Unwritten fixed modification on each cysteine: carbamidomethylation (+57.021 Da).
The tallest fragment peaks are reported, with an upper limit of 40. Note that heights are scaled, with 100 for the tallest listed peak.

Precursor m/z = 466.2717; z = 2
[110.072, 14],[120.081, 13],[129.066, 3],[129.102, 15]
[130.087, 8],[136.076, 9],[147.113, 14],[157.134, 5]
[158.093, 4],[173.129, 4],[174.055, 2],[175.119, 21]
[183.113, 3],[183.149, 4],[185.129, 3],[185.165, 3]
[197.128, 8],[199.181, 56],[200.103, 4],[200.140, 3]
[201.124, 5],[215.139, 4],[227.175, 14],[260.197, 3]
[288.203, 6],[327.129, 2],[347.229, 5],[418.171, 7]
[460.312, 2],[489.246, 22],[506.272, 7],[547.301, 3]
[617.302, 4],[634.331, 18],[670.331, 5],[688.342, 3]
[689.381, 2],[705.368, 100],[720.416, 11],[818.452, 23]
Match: LLAQW(+31.99)LR
Reliability: 0.90
Alternatives: none in contention
Mods: dioxidation on W5
Elemental formula: C43H70N12O11
Monoisotopic mass: 930.5287 Da
Intensity explained: 67%
Backbone bonds with an ion: 6 of 6
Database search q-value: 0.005
Measured neutral mass: 930.529 Da
Explained peaks: 157.13: internal LA-CO | 158.09: y1-NH3+ | 175.12: y1+ | 185.13: internal LA | 199.18: a2+ | 200.10: internal AQ | 227.18: b2+ | 288.20: y2+ | 418.17: internal AQW(+31.99) | 489.25: y3-NH3+ | 506.27: y3+ | 617.30: y4-NH3+ | 634.33: y4+ | 688.34: y5-NH3+ | 705.37: y5+ | 818.45: y6+

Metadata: Species in the dataset: Spodoptera frugiperda and Trichoplusia ni. Conditions of this sample: strain: Sf21; material: cells; extract: tryptic peptides, high pH reversed-phase prefractionated; method: MaxQuant Andromeda peak list, HCD FTMS. Protein digestion was performed with trypsin. Fragment peaks have been charge-reduced to 1+ wherever their charge could be determined.